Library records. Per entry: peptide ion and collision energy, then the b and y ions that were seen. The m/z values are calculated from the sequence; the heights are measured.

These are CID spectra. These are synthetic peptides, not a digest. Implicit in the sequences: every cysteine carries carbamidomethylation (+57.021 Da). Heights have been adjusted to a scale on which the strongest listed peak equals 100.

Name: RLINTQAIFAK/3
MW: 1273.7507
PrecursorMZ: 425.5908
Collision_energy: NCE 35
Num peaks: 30
147.113 5 y1
183.113 1 y3 2+
192.142 1 b3 2+
218.150 4 y2
239.655 5 y4 2+
249.163 2 b4 2+
270.192 4 b2
275.173 5 y5 2+
299.687 22 b5 2+
339.203 11 y6 2+
363.716 33 b6 2+
365.218 25 y3
383.277 11 b3
389.727 11 y7 2+
399.235 37 b7 2+
446.748 5 y8 2+
455.777 7 b8 2+
478.302 47 y4
497.319 26 b4
503.290 2 y9 2+
529.311 5 b9 2+
549.340 100 y5
564.830 8 b10 2+
598.367 8 b5
677.398 12 y6
726.426 3 b6
778.446 2 y7
797.463 2 b7
892.489 1 y8
910.547 1 b8

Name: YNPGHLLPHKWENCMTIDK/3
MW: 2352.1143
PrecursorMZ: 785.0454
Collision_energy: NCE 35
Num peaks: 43
262.140 2 y2
278.114 7 b2
285.127 1 b5 2+
304.160 1 y5 2+
375.166 2 b3
375.224 2 y3
384.175 3 y6 2+
398.211 2 b7 2+
432.188 3 b4
441.196 9 y7 2+
476.271 7 y4
515.267 2 b9 2+
569.247 3 b5
579.314 9 b10 2+
598.757 6 y9 2+
607.312 7 y5
662.805 19 y10 2+
672.354 22 b11 2+
682.331 11 b6
731.334 17 y11 2+
736.875 22 b12 2+
767.343 100 y6
779.861 1 y12 2+
795.415 5 b7
836.403 15 y13 2+
881.386 12 y7
892.945 18 y14 2+
961.474 13 y15 2+
989.956 7 b16 2+
989.985 7 y16 2+
1010.428 5 y8
1029.526 10 b9
1038.511 72 y17 2+
1046.498 7 b17 2+
1095.533 5 y18 2+
1104.012 8 b18 2+
1157.621 3 b10
1196.507 17 y9
1324.602 5 y10
1343.701 1 b11
1461.661 1 y11
1472.743 1 b12
1558.714 1 y12

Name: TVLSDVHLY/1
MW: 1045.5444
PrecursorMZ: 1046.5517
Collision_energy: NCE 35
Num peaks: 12
314.207 1 b3
401.239 1 b4
432.224 13 y3
516.266 2 b5
531.293 7 y4
615.335 3 b6
646.320 2 y5
733.352 5 y6
752.394 41 b7
846.436 8 y7
865.478 100 b8
945.504 1 y8

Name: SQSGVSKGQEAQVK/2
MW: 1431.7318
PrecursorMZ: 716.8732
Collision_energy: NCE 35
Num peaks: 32
216.098 17 b2
246.181 33 y2
303.130 12 b3
360.151 3 b4
374.240 5 y3
380.203 3 y7 2+
444.251 4 y8 2+
445.277 67 y4
459.220 17 b5
487.767 3 y9 2+
494.738 15 b10 2+
537.301 3 y10 2+
546.252 6 b6
565.812 20 y11 2+
574.320 14 y5
594.286 43 b12 2+
609.328 50 y12 2+
643.820 33 b13 2+
673.357 26 y13 2+
674.347 43 b7
731.368 8 b8
759.400 100 y7
859.427 39 b9
887.495 33 y8
974.527 96 y9
988.469 60 b10
1059.506 29 b11
1073.595 3 y10
1130.616 5 y11
1187.565 63 b12
1217.648 23 y12
1286.634 22 b13

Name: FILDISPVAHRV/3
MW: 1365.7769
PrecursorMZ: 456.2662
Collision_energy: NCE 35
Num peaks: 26
206.127 1 y3 2+
241.645 1 y4 2+
261.160 10 b2
274.187 1 y2
291.180 1 y5 2+
339.706 2 y6 2+
374.244 1 b3
383.222 3 y7 2+
411.246 1 y3
439.764 3 y8 2+
482.283 1 y4
489.271 1 b4
497.277 9 y9 2+
547.306 1 b10 2+
553.819 100 y10 2+
581.352 1 y5
602.355 1 b5
610.362 2 y11 2+
625.356 1 b11 2+
678.405 1 y6
689.387 1 b6
765.437 1 y7
786.440 1 b7
878.521 1 y8
885.508 1 b8
993.548 1 y9

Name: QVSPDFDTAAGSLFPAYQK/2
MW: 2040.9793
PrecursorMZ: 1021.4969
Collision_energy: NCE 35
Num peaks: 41
315.166 2 b3
412.219 1 b4
438.235 8 y3
505.769 1 y9 2+
509.272 7 y4
527.246 2 b5
541.287 1 y10 2+
606.325 100 y5
627.330 1 y12 2+
674.314 3 b6
684.843 1 y13 2+
753.393 48 y6
758.378 2 y14 2+
789.341 5 b7
815.891 1 y15 2+
864.417 35 y16 2+
866.477 14 y7
890.389 9 b8
907.933 46 y17 2+
953.509 15 y8
957.468 8 y18 2+
961.426 6 b9
1010.531 38 y9
1032.463 4 b10
1081.568 34 y10
1089.485 2 b11
1152.605 15 y11
1176.517 5 b12
1253.652 20 y12
1289.601 10 b13
1368.679 19 y13
1436.669 30 b14
1515.748 10 y14
1533.722 1 b15
1604.759 3 b16
1630.775 1 y15
1727.828 17 y16
1767.822 3 b17
1814.859 8 y17
1895.881 2 b18
1913.928 1 y18